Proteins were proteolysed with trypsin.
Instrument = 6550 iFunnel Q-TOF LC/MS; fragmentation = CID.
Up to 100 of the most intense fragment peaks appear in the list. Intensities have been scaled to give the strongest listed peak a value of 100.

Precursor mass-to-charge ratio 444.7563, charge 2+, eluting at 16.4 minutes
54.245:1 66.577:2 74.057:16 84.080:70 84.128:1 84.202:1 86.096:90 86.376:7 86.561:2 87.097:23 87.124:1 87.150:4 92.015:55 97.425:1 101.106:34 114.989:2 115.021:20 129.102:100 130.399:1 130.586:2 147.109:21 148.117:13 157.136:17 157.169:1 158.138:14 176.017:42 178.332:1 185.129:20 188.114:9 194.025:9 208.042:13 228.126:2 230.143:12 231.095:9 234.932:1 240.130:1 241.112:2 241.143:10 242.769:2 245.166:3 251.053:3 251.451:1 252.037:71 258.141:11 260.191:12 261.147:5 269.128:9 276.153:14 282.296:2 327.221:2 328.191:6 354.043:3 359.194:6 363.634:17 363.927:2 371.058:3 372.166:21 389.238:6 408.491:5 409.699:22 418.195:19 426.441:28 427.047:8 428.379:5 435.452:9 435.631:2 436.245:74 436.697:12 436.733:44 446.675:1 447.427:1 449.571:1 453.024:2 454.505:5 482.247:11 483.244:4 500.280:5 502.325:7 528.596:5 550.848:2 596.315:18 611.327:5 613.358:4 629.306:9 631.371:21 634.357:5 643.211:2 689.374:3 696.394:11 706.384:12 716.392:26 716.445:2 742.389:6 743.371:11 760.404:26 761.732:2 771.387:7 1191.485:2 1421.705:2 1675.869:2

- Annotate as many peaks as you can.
  y1-H2O = 129.102; imm(L/I) = 86.096; precursor-NH3²⁺ = 436.245; imm(K-NH3) = 84.080; a1 = 101.106; y6 = 760.404; y5 = 631.371; y2 = 276.153; y6-NH3 = 743.371; b2 = 258.141; y4 = 502.325; b6 = 742.389; a3 = 359.194; y3 = 389.238; b4 = 500.280; b4-NH3 = 483.244; b5 = 613.358; b2-H2O = 240.130

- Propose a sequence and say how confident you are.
  KEELLEK
Estimated confidence: almost certain

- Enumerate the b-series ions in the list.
  b2, b4, b5 and b6.

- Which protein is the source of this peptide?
  Germin-like protein (L484_015408, W9RFV6, Morus notabilis), residues 196 to 202 (shared; other genes: 2).

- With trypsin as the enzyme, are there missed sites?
  Cleavage did not occur after K1; the total is 1.